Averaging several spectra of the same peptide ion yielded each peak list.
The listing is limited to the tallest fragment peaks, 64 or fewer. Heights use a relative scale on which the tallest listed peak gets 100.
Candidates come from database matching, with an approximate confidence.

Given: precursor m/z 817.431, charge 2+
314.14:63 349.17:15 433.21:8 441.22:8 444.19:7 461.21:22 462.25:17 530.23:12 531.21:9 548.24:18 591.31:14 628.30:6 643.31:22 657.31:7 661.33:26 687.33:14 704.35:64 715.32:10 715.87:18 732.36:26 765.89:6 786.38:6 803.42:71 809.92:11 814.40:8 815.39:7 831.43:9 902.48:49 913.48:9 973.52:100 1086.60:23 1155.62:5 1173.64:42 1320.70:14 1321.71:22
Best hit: NAQFSLAVVNQLDSK - very strong
Molecular formula: C71H116N20O24
Backbone bonds with an ion: 9 of 14
Residues the ladder does not order: N1-Q3, N10-Q11, D13-K15
Assigned peaks:
349.17,y_3
462.25,y_4
704.35,y_6
803.42,y_7
902.48,y_8
973.52,y_9
1086.60,y_10
1173.64,y_11
1320.70,y_12
314.14,b_3
461.21,b_4
548.24,b_5
661.33,b_6
732.36,b_7
831.43,b_8
687.33,y_6-17
1155.62,y_11-18
715.87,y_13-18^2
444.19,b_4-17
530.23,b_5-18
531.21,b_5-17
643.31,b_6-18
814.40,b_8-17
913.48,b_9-17
433.21,a_4
1321.71,y_12 iso1

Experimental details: The sample analysed here came from Zea mays. Fragmentation type: CID.